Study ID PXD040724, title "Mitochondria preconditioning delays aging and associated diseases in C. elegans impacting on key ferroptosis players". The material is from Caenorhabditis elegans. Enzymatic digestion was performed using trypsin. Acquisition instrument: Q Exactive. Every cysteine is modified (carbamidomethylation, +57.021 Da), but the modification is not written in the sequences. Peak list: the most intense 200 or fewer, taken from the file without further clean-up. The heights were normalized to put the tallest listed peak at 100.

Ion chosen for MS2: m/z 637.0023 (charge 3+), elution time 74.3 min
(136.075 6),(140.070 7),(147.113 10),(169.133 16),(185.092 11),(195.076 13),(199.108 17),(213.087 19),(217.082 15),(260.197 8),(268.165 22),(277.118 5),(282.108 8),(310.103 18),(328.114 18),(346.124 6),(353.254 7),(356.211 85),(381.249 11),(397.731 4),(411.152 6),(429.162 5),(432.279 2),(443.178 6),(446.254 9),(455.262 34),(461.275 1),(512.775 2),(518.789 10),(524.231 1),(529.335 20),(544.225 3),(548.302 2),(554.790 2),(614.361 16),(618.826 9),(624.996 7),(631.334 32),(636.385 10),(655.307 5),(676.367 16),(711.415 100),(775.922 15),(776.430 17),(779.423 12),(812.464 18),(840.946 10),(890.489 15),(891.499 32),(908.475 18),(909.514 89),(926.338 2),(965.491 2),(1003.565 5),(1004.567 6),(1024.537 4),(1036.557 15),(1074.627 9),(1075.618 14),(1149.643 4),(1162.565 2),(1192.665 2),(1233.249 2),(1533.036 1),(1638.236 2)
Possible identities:
#1 QTESLNSIKESYPTALK [0.99]
Mods: none
Chemical formula: C83H137N21O30
Calculated monoisotopic mass: 1907.9840 Da
Error: +0.5 ppm
Matched intensity: 22%
Bond coverage: 9 of 16
From protein: ATP synthase F(0) complex subunit B2, mitochondrial (asb-2, Q19126)
Location: 209-225
Stretches of unproven order: Q1-E3, S4-S7, S11-Y12, T14-A15
Fragment ions: 147.113 -> y1, 260.197 -> y2, 432.279 -> y4, 529.335 -> y5, 779.423 -> y7, 908.475 -> y8, 1036.557 -> y9, 518.789 -> y9 2+, 1149.643 -> y10, 775.922 -> y14 2+, 213.087 -> b2-NH3, 429.162 -> b4-NH3, 655.307 -> b6-H2O, 631.334 -> prec-NH3 3+, 136.075 -> immonium Y, 776.430 -> y14 2+ 13C